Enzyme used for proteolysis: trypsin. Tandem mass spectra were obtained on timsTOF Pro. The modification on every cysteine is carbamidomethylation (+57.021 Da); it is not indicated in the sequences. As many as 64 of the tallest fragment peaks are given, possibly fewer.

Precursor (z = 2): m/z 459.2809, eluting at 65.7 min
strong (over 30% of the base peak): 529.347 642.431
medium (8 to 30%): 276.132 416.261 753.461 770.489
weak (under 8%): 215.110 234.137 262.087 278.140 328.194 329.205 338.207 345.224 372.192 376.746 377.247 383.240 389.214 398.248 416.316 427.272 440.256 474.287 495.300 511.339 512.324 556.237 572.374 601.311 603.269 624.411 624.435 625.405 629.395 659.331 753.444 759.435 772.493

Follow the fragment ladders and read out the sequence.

The precursor sits at m/z 459.2809 with charge 2+, so the neutral mass is 916.547 Da.

The y ions, taken from the C-terminus, build up from water plus a proton (19.018):
y ion 345.224: +326.206 = unidentified residues
y ion 416.261: +71.037 = A
y ion 529.347: +113.086 = L/I
y ion 642.431: +113.084 = L/I
y ion 770.489: +128.058 = Q
Difference between MH+ and the last y ion: 147.07 = F

b ions: N-terminus first, starting mass one proton (1.007):
b2 276.132: +275.125 = a gap (could be F + Q, or K + M(+15.99), in either order)
b3 389.214: +113.082 = L/I

Combined: FQLLA[326.206 Da]. These steps give only the mass of each gap. L stands for leucine or isoleucine, which have the same mass.

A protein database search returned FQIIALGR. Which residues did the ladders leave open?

- LGR: calculated 326.207, observed 326.206
The whole peptide comes to 916.549 Da, against 916.547 measured.

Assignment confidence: 99%
Assignments:
y2-NH3+: 215.110
b2+: 276.132
y3-NH3+: 328.194
y3+: 345.224
b3-NH3+: 372.192
b3+: 389.214
y4-H2O+: 398.248
y4+: 416.261
y5-NH3+: 512.324
y5+: 529.347
y6-NH3+: 625.405
y6+: 642.431
y7-NH3+: 753.461
y7+: 770.489